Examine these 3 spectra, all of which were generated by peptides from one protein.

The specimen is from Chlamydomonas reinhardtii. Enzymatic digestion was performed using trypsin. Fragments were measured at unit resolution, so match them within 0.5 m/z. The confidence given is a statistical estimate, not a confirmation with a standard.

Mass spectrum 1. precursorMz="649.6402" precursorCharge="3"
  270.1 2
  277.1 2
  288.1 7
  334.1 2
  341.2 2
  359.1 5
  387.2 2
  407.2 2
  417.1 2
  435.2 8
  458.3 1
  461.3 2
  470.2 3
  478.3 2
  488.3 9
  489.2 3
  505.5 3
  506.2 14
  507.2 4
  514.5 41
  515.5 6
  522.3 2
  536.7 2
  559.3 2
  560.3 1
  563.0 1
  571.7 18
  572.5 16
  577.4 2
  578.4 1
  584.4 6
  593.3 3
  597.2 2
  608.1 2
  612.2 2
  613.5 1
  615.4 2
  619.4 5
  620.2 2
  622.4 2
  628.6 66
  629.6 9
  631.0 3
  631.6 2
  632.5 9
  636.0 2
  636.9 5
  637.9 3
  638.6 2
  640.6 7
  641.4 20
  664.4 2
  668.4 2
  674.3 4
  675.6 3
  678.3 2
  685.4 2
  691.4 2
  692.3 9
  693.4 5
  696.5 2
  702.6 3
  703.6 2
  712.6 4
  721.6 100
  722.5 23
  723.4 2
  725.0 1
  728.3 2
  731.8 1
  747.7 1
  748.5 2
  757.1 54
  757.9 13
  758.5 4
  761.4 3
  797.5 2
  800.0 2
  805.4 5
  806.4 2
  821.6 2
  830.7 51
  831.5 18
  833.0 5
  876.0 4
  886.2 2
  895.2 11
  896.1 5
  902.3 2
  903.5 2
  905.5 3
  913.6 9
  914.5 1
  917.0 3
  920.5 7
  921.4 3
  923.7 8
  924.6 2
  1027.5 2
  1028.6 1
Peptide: TGEFAWIDPAYHTPWR
Posterior probability: 0.99
Fragment ions: 721.6 = y11++, 628.6 = y10++, 757.1 = y12++, 830.7 = y13++, 514.5 = y8++, 571.7 = y9++, 506.2 = b5, 895.2 = y14++, 692.3 = b6, 488.3 = b5-H2O, 923.7 = y15++, 435.2 = b4, 920.5 = b8, 288.1 = b3, 805.4 = b7, 693.4 = b6 13C, 674.3 = b6-H2O, 507.2 = b5 13C, 921.4 = b8 13C, 489.2 = b5-H2O 13C, 559.3 = y4, 806.4 = b7 13C

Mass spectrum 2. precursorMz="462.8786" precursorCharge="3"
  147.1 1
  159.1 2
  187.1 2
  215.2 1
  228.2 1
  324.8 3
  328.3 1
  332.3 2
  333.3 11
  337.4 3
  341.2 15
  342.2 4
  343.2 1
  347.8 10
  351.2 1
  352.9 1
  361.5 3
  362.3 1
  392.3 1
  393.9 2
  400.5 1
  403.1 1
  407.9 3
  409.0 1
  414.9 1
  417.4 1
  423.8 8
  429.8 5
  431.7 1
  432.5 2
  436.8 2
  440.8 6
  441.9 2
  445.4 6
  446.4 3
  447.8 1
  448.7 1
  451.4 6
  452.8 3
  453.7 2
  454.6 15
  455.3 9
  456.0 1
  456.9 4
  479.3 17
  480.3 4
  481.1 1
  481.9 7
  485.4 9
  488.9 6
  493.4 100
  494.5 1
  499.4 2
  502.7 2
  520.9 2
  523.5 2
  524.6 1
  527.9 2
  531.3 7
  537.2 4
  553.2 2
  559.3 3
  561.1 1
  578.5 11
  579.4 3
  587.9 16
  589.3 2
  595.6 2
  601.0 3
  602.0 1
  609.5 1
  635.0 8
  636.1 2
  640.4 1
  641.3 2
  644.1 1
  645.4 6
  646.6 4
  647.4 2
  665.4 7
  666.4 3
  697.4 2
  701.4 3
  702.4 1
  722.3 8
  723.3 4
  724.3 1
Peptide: DAKEDYWFNAK
Posterior probability: 0.99
Fragment ions: 479.3 = y4, 454.6 = b7++, 333.3 = y5++, 722.3 = b6, 665.4 = y5, 480.3 = y4 13C, 723.3 = b6 13C, 601.0 = y9++, 666.4 = y5 13C, 559.3 = b5, 187.1 = b2

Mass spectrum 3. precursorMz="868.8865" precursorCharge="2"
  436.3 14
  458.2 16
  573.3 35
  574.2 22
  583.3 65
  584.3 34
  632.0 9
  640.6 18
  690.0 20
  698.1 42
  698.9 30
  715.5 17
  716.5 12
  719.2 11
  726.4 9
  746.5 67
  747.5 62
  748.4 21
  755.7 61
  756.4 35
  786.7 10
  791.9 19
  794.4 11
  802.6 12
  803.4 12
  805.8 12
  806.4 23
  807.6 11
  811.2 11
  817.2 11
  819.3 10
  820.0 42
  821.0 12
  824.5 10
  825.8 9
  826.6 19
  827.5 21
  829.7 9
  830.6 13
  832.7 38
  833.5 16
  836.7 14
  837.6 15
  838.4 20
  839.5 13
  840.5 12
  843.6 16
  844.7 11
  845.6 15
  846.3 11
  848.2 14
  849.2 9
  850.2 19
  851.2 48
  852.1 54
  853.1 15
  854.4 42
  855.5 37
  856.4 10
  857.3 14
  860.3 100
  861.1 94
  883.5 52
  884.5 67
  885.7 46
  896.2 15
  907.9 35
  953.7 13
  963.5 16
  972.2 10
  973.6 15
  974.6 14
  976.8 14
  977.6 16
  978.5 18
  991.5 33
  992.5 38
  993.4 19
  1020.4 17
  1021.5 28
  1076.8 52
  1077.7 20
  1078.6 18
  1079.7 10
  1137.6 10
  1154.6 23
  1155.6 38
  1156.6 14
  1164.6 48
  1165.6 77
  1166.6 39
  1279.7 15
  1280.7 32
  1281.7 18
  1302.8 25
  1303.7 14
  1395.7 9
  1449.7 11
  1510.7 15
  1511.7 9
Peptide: VKDDDSGHHYFFNR
Posterior probability: 0.99
Fragment ions: 746.5 = y5, 583.3 = y4, 883.5 = y6, 1164.6 = y9, 698.1 = y11++, 854.4 = b8, 573.3 = b5, 991.5 = b9, 1154.6 = b10, 640.6 = y10++, 458.2 = b4, 1279.7 = y10, 436.3 = y3

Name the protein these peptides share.
Zygote-specific Zys3 like protein (EZY9, A2PZC0).

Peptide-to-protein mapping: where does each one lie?
DAKEDYWFNAK (170-180), TGEFAWIDPAYHTPWR (272-287), VKDDDSGHHYFFNR (320-333).

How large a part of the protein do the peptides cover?
They cover 41 of 355 residues (12%).